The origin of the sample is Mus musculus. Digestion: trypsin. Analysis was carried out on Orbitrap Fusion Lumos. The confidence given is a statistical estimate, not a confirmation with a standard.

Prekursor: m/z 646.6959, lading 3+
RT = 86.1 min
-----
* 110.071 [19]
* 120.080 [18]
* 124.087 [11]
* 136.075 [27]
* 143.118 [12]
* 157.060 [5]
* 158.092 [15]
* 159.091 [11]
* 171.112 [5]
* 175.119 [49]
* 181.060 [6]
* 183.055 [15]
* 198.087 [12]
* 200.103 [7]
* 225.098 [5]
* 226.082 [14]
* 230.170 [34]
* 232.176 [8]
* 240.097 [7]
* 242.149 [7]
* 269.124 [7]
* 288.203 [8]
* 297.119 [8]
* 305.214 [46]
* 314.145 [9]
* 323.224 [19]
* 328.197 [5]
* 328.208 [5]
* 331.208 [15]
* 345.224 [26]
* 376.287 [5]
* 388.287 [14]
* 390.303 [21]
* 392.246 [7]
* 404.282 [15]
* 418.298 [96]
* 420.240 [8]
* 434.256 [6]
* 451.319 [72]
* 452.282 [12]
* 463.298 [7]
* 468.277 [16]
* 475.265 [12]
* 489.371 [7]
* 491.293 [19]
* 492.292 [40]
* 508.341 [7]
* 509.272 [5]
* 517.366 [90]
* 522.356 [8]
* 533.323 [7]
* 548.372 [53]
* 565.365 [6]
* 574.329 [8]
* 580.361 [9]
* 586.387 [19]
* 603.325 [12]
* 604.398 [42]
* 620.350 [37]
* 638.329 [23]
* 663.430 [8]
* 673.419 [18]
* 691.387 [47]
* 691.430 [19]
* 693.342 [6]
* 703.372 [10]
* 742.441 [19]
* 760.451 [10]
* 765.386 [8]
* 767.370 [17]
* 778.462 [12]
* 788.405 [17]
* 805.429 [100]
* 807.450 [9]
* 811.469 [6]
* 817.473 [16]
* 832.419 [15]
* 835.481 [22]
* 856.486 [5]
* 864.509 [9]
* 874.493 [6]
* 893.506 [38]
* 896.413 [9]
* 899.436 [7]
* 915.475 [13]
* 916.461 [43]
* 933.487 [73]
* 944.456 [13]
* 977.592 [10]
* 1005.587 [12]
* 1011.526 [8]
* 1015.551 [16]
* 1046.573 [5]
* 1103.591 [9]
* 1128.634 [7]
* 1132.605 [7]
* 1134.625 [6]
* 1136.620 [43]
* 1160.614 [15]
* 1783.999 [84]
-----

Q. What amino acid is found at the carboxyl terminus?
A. R, that is, arginine.

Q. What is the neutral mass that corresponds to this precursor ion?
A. The m/z less the proton mass (1.00728), all multiplied by 3, is 1937.066 Da.

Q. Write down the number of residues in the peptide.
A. 16 residues in total.

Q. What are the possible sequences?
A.
#1 [TMTpro]-LVSSSGGLQNAQFGIR, 0.99

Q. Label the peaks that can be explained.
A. F immonium at 120.080 | GL-CO internal at 143.118 | y1-NH3 at 158.092 | GL internal at 171.112 | y1 at 175.119 | AQ internal at 200.103 | LQ internal at 242.149 | y2 at 288.203 | tag ion at 305.214 | QNA internal at 314.145 | y3-NH3 at 328.197 | y3 at 345.224 | a1 at 390.303 | b1 at 418.298 | y4-NH3 at 475.265 | a2 at 489.371 | y4 at 492.292 | b2 at 517.366 | b3-H2O at 586.387 | y5-NH3 at 603.325 | b3 at 604.398 | y5 at 620.350 | a4 at 663.430 | b4-H2O at 673.419 | y6 at 691.387 | b4 at 691.430 | b5-H2O at 760.451 | b5 at 778.462 | y7-NH3 at 788.405 | y7 at 805.429 | b6-H2O at 817.473 | b6 at 835.481 | b7-H2O at 874.493 | y8-NH3 at 916.461 | y8 at 933.487 | a8 at 977.592 | b8 at 1005.587 | y9 at 1046.573 | y10 at 1103.591 | y11 at 1160.614

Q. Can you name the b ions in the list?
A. b1, b2, b3, b4, b5, b6 and b8.